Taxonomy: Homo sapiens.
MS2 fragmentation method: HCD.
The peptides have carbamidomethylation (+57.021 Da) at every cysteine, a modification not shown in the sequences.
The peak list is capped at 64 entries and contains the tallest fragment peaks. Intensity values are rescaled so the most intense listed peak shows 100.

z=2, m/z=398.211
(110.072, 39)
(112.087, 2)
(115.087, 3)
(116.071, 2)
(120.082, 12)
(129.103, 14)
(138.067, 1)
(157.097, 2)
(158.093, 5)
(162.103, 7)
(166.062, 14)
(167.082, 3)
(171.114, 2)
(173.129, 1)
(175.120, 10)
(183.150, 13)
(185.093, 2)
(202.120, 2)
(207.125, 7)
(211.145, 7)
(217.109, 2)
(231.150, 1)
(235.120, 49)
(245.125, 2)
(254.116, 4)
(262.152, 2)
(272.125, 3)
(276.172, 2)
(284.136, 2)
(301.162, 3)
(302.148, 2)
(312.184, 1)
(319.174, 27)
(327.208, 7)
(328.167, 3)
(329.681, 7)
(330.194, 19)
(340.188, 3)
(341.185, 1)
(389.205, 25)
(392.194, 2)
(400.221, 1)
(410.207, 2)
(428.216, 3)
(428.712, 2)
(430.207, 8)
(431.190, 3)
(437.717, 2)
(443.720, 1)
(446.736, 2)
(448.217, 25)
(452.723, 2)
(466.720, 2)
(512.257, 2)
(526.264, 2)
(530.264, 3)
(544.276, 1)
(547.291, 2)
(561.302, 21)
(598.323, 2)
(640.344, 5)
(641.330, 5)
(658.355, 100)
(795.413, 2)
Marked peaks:
- 175.120: y1 +R
- 262.152: y2 +S
- 319.174: y3 +G
- 448.217: y4 +E
- 561.302: y5 +L
- 658.355: y6 +P
- 329.681: y6(2+)
- 235.120: b2 +HP
- 158.093: y1-NH3
- 245.125: y2-NH3
- 301.162: y3-H2O
- 302.148: y3-NH3
- 430.207: y4-H2O
- 431.190: y4-NH3
- 544.276: y5-NH3
- 640.344: y6-H2O
- 641.330: y6-NH3
- 217.109: b2-H2O
- 330.194: b3-H2O
- 207.125: a2
- 389.205: precursor-H2O(2+)
- 795.413: precursor
- 183.150: internal PL-CO
- 211.145: internal PL
- 340.188: internal PLE
- 110.072: Imm-H
- 112.087: Imm-R-NH3
Sequence: HPLEGSR
Assignment confidence: very strong, 99%
Modifications: none; Protein's organism: Homo sapiens; Measured neutral mass: 794.407 Da; Stretches of unproven order: none